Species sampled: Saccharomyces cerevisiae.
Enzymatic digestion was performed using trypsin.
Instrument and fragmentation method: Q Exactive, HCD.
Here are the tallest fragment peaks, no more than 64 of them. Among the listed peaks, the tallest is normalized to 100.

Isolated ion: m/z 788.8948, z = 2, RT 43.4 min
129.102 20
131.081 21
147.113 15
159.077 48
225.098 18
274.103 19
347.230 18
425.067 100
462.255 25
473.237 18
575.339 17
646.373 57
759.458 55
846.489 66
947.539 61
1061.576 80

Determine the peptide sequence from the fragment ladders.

Precursor neutral mass is 1575.775 Da (m/z 788.8948, charge state 2+).

Reading from the C-terminal end, the y series starts at water plus a proton (19.018):
y1 147.113: +128.095 = K
y3 347.230: +200.117 = tentatively L/I + S, or T + V, order unknown
y4 462.255: +115.025 = D
y5 575.339: +113.084 = L/I
y6 646.373: +71.034 = A
y7 759.458: +113.085 = L/I
y8 846.489: +87.031 = S
y9 947.539: +101.050 = T
y10 1061.576: +114.037 = N
The last y ion falls 515.21 short of MH+, which corresponds to residues left unassigned

b ladder (N-terminus first), start = proton (1.007):
b2 159.077: +158.070 = tentatively A + S, or G + T, order unknown
b3 274.103: +115.026 = D

Given the precursor mass, the b ion at 274.103 and the y ion at 1061.576 break bonds that are 242.11 apart: tentatively E + L/I, or N + Q, order unknown

So far the sequence reads {158.070}D{242.11}NTSLALD{200.117}K, with masses in place of the unread parts. Each L may be isoleucine.

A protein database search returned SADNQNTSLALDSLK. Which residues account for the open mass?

158.070 = SA (calculated 158.069)
242.11 = NQ (calculated 242.102)
200.117 = SL (calculated 200.116)
Peptide mass: 1575.774 Da (calculated).

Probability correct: 99%
Marked peaks: y_1 +K = 147.113; y_3 +SL = 347.230; y_4 +D = 462.255; y_5 +L = 575.339; y_6 +A = 646.373; y_7 +L = 759.458; y_8 +S = 846.489; y_9 +T = 947.539; y_10 +N = 1061.576; b_2 +SA = 159.077; b_3 +D = 274.103; y_1-H2O = 129.102; a_2 = 131.081